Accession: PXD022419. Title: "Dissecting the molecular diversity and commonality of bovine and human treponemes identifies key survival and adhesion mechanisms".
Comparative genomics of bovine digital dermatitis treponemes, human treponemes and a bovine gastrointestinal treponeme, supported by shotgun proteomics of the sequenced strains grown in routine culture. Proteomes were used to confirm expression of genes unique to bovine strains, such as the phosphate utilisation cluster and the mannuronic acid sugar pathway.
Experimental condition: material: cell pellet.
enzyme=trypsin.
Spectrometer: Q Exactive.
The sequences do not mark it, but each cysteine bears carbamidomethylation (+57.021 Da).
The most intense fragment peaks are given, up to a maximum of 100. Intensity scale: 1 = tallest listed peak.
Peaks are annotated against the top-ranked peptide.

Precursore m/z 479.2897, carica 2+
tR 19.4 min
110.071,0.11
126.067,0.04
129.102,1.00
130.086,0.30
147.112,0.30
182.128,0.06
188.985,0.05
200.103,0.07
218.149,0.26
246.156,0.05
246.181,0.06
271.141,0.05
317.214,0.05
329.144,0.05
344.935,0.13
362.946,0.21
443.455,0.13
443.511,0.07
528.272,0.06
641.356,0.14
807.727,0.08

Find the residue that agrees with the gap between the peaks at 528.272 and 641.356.
Subtraction gives 113.084, which matches the residue mass of leucine or isoleucine (L/I) (113.084).

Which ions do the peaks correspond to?
y1 +K: 147.112
y2 +A: 218.149
y3 +V: 317.214
b5: 528.272
b6 +L: 641.356
y1-H2O: 129.102
y1-NH3: 130.086
b2-H2O: 182.128
internal QAE: 329.144

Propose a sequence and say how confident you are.
KAQAELVAK, 99%

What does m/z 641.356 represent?
mz=641.356; ion=b6; description=the first 6 residues (KAQAEL), charge 1+

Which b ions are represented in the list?
b5 and b6.

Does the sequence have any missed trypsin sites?
Cleavage was missed after K1, for a total of 1.